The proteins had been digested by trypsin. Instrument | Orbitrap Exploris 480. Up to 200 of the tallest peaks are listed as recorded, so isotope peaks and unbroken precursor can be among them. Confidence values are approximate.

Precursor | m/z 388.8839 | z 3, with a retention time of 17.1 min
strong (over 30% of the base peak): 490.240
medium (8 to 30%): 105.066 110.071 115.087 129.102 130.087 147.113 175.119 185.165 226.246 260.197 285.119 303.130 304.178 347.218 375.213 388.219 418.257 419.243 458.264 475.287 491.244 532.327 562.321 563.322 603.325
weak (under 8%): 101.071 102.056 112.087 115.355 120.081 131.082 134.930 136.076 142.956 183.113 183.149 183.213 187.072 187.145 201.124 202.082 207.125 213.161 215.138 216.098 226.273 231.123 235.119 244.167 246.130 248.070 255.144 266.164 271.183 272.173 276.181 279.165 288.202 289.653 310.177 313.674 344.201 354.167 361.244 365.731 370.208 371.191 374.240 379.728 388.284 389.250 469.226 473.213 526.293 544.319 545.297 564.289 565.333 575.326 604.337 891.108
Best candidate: RFADLSNTLK [near certain, 99%]
Elemental formula: C51H85N15O16; Precursor mass error: -0.0 ppm; Intensity explained: 55%; Backbone bonds with an ion: 8 of 9; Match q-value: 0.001; Measured neutral mass: 1163.630 Da; Order not shown by the fragments: R1-F2
Peak annotations: [(112.087, "immonium R-NH3"), (120.081, "immonium F"), (129.102, "y_1-H2O"), (130.087, "y_1-NH3"), (147.113, "y_1"), (183.113, "internal LS-H2O"), (187.072, "internal AD"), (187.145, "internal TL-CO"), (201.124, "internal LS"), (202.082, "internal SN"), (215.138, "internal TL"), (216.098, "internal NT"), (260.197, "y_2"), (276.181, "a_2"), (285.119, "internal SNT-H2O"), (303.130, "internal SNT"), (304.178, "b_2"), (347.218, "a_3"), (361.244, "y_3"), (375.213, "b_3"), (458.264, "y_4-NH3"), (473.213, "b_4-NH3"), (475.287, "y_4"), (490.240, "b_4"), (491.244, "b_4 iso1"), (545.297, "y_5-NH3"), (562.321, "y_5"), (563.322, "y_5 iso1"), (575.326, "a_5"), (603.325, "b_5")]